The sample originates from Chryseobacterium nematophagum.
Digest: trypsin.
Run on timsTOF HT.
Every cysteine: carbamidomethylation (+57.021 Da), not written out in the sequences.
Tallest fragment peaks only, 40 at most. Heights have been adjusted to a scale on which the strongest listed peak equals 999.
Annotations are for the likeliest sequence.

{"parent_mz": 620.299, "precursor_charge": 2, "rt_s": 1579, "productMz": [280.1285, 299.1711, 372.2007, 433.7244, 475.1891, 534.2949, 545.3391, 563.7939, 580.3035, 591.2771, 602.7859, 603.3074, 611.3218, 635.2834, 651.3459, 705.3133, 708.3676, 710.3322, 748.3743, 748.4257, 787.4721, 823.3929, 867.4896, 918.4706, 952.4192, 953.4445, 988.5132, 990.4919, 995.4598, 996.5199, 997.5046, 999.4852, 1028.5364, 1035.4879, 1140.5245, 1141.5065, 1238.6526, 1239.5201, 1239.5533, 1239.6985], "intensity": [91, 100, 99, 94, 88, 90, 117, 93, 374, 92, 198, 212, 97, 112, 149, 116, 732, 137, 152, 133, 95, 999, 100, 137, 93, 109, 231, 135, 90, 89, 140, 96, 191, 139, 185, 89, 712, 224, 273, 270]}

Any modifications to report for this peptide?
The answer is no.

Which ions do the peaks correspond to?
580.3035 [y4], 651.3459 [y5], 708.3676 [y6], 823.3929 [y7], 952.4192 [y8], 1035.4879 [y9-H2O], 1140.5245 [y10]

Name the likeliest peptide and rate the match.
VSTEDGAYLER, 99%

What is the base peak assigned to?
The peak at m/z 823.3929 belongs to y7, i.e. the last 7 residues (DGAYLER), charge 1+.

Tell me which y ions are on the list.
y4, y5, y6, y7, y8 and y10.

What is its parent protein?
Elongation factor P (efp, A0A3M7TFM6), residues 175 to 185.

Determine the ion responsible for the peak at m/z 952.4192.
Assignment for m/z 952.4192: y8, i.e. the last 8 residues (EDGAYLER), charge 1+.